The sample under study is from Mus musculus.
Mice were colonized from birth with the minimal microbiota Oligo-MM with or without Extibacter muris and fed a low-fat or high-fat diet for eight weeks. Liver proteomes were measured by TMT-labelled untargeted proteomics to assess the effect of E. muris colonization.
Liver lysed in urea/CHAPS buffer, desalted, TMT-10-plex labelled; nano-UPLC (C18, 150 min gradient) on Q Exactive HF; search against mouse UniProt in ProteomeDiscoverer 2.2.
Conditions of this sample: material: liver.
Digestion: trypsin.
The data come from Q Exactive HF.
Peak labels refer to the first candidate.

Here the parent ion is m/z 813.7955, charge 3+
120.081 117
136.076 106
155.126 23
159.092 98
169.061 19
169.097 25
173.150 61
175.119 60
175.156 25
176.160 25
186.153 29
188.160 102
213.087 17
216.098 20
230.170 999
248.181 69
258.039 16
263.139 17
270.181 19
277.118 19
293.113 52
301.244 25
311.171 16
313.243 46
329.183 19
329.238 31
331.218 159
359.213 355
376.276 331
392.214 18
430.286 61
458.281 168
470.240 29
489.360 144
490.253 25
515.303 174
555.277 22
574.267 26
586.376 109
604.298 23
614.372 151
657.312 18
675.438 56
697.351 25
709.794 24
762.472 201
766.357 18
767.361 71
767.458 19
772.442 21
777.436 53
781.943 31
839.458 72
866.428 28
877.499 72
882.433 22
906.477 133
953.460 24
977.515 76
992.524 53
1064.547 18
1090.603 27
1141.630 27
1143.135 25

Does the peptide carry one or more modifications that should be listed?
Yep: a TMT 6/10/11-plex tag on the N-terminus, a TMT 6/10/11-plex tag on K9 and a TMT 6/10/11-plex tag on K15.

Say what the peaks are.
376.276 (y1), 489.360 (y2), 675.438 (y3), 762.472 (y4), 877.499 (y5), 992.524 (y6), 767.458 (y9++), 359.213 (b1), 458.281 (b2), 515.303 (b3), 614.372 (b4), 777.436 (b5), 906.477 (b6), 977.515 (b7), 1090.603 (b8), 781.943 (b10++), 839.458 (b11++), 331.218 (a1), 430.286 (a2), 586.376 (a4), 263.139 (internal-VY), 293.113 (internal-YE), 136.076 (imm(Y)), 159.092 (imm(W)), 230.170 (intact tag)

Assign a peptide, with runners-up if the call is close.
{"[+229.1629]-EVGVYEALK[+229.1629]DDSWLK[+229.1629]": "99%"}

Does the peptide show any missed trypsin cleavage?
1, after K9.